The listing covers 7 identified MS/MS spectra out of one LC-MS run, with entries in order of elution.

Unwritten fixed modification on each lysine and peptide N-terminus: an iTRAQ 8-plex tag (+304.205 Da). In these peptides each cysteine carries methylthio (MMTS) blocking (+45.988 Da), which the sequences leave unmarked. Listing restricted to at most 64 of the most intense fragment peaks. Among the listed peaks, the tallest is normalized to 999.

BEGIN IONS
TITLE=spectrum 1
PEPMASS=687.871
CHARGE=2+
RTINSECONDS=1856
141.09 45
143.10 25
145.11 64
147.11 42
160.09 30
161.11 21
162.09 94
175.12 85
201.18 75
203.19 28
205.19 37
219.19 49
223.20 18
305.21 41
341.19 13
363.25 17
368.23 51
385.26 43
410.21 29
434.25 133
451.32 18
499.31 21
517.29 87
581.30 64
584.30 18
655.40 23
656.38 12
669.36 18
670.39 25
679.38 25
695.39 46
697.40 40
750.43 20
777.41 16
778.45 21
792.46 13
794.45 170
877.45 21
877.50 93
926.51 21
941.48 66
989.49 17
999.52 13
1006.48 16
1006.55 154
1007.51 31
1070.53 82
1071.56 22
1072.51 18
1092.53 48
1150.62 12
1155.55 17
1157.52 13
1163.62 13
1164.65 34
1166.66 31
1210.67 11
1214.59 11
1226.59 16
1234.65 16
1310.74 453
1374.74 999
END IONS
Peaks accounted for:
175.12 → y1
305.21 → cleaved tag
368.23 → y3-NH3
385.26 → y3
434.25 → b1
499.31 → y4
517.29 → b2-CH4SO
581.30 → b2
679.38 → y6-H2O
697.40 → y6
794.45 → y7
941.48 → y8
1070.53 → b7-NH3
1374.74 → parent
Assignment: EM(ox)PPTNPIR 95%
Monoisotopic mass: 1373.7280 Da | Matched intensity: 50% | Observed mass: 1373.727 Da

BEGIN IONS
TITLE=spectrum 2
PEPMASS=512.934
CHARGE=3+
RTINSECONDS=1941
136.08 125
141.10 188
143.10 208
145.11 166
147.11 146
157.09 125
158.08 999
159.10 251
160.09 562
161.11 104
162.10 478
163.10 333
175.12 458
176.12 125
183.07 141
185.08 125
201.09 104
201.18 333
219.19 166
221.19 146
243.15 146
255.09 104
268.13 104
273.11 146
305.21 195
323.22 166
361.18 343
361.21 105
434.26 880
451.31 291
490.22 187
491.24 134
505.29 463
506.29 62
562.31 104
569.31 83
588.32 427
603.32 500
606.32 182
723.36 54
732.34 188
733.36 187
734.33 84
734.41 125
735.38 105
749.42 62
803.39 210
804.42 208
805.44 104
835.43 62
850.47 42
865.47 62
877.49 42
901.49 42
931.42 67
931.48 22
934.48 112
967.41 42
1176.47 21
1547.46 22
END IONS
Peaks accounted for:
175.12 → y1
305.21 → cleaved tag
361.18 → y3
434.26 → b1
490.22 → y4
505.29 → b2
588.32 → b3-H2O
732.34 → y6
734.41 → b4
803.39 → y7
805.44 → b5
934.48 → b6
Assignment: EATQAEIEADR 90%
Monoisotopic mass: 1535.7734 Da | Matched intensity: 31% | Observed mass: 1535.780 Da

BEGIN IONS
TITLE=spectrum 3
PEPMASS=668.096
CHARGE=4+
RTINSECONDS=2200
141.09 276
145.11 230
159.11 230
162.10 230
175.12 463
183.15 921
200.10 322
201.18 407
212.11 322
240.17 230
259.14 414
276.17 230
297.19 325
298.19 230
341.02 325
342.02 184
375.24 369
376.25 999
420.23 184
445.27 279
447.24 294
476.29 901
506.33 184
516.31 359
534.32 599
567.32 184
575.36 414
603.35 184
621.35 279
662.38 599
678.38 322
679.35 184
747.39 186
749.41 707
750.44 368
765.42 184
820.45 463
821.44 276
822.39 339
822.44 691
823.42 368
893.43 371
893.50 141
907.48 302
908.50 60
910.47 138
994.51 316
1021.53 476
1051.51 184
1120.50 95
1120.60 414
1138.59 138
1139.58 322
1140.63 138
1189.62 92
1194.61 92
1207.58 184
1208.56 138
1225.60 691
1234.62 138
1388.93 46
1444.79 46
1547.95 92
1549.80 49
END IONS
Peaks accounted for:
175.12 → y1
200.10 → AQ internal
212.11 → GGP internal
259.14 → y2-NH3
276.17 → y2
375.24 → y3
376.25 → b1
445.27 → b2-H2O
476.29 → y4
506.33 → a3
516.31 → b3-H2O
534.32 → b3
575.36 → y5
603.35 → b4-H2O
621.35 → b4
662.38 → y6
678.38 → b5
747.39 → b6-H2O
749.41 → y7
820.45 → y8
822.44 → b7
907.48 → y9
994.51 → y10
1021.53 → b9
1120.60 → b10
1207.58 → y13-H2O
1208.56 → y13-NH3
1225.60 → y13
1234.62 → b12
1444.79 → b14
1549.80 → y17
Assignment: ASASGSGAQVGGPISSGSSASSVTVTR 99%
Monoisotopic mass: 2668.3571 Da | Matched intensity: 60% | Observed mass: 2668.355 Da

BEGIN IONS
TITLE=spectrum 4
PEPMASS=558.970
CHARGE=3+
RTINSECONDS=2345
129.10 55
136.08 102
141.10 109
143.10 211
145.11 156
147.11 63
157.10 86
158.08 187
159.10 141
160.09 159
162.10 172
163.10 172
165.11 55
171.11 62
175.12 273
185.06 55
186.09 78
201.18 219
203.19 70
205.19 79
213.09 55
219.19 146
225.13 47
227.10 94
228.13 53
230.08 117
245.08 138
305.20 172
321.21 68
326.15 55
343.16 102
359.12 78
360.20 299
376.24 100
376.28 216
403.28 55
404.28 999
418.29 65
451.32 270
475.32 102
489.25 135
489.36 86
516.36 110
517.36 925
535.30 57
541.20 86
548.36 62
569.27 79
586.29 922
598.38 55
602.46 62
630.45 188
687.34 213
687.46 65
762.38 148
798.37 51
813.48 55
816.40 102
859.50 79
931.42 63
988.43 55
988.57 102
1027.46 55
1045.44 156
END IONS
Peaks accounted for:
171.11 → IG internal
175.12 → y1
227.10 → PE internal
359.12 → GGDE internal
360.20 → y3
376.28 → a1
404.28 → b1
489.25 → y4
489.36 → a2
517.36 → b2
569.27 → y5-NH3
586.29 → y5
602.46 → a3
630.45 → b3
687.34 → y6
687.46 → b4
798.37 → y7-H2O
931.42 → y8
988.43 → y9
988.57 → b7
1027.46 → y10-H2O
1045.44 → y10
Assignment: VLIGGDETPEGQR 99%
Monoisotopic mass: 1673.8891 Da | Matched intensity: 54% | Observed mass: 1673.888 Da

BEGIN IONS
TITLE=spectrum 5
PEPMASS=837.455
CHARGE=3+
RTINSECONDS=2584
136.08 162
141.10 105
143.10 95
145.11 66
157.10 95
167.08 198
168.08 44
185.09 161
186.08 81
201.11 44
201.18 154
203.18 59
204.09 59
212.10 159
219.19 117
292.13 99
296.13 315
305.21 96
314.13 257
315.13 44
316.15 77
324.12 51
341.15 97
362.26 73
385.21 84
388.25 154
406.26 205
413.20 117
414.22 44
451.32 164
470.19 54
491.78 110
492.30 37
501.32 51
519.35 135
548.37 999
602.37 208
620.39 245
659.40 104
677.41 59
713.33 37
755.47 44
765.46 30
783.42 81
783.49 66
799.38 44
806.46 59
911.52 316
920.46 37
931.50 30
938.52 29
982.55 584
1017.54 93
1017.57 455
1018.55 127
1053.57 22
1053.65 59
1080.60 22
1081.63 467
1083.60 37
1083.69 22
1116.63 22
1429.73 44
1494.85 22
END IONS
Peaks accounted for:
136.08 → immonium Y
167.08 → PS-H2O internal
185.09 → PS internal
212.10 → PN internal
292.13 → YQ internal
305.21 → cleaved tag
314.13 → PSE internal
341.15 → PNE internal
406.26 → b1
413.20 → VPSE internal
451.32 → y1
470.19 → PNEE internal
519.35 → b2
548.37 → y2
602.37 → b3-H2O
620.39 → b3
659.40 → y3-H2O
677.41 → y3
765.46 → b4-H2O
806.46 → y4
911.52 → b5
982.55 → b6
1017.54 → y6
1081.63 → b7
1116.63 → y7
1429.73 → y10
Assignment: TITYQAVPSEVPNEEPK 99%
Monoisotopic mass: 2509.3525 Da | Matched intensity: 62% | Observed mass: 2509.343 Da

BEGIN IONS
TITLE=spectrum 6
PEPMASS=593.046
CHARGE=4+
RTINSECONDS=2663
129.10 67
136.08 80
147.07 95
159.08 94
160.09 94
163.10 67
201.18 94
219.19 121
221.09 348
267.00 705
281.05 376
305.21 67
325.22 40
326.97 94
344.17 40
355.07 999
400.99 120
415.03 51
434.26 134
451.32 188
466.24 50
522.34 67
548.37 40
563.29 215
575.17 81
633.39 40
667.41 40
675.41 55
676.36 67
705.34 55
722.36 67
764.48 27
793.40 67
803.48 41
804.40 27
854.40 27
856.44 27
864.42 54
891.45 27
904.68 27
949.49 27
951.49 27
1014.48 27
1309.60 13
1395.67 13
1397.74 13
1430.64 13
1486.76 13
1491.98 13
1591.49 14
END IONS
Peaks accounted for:
136.08 → immonium Y
434.26 → b1
466.24 → y3
563.29 → b2
705.34 → y5-NH3
722.36 → y5
793.40 → y6
864.42 → y7
Assignment: EELQSGVDAANSAAQQYQR 90%
Monoisotopic mass: 2368.1562 Da | Matched intensity: 14% | Observed mass: 2368.155 Da

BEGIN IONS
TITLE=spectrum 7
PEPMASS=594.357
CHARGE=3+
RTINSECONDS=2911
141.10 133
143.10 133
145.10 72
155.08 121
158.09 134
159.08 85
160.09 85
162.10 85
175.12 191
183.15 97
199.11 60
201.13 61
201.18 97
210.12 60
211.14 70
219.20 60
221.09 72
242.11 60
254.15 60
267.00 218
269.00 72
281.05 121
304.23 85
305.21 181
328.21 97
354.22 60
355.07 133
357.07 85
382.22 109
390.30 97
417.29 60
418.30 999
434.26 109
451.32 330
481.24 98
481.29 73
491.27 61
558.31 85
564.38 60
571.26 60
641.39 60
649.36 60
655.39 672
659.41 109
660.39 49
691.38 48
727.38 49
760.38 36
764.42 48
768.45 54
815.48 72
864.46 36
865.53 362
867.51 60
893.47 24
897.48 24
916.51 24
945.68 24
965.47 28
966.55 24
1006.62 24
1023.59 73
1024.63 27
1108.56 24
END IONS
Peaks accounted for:
155.08 → PG internal
158.09 → y1-NH3
175.12 → y1
199.11 → TP internal
242.11 → PGS internal
254.15 → PGV internal
305.21 → cleaved tag
390.30 → a1
418.30 → b1
641.39 → b4-H2O
655.39 → y6
659.41 → b4
815.48 → b6
865.53 → y8
966.55 → y9
1023.59 → y10
Assignment: LPGSVGTPLPGVQVR 99%
Monoisotopic mass: 1780.0514 Da | Matched intensity: 47% | Observed mass: 1780.049 Da

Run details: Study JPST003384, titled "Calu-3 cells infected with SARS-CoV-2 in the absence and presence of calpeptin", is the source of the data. The sample was obtained from Homo sapiens. Conditions of this sample: strain: Calu-3; material: cells. Proteolytic enzyme: trypsin. The data come from TripleTOF 5600.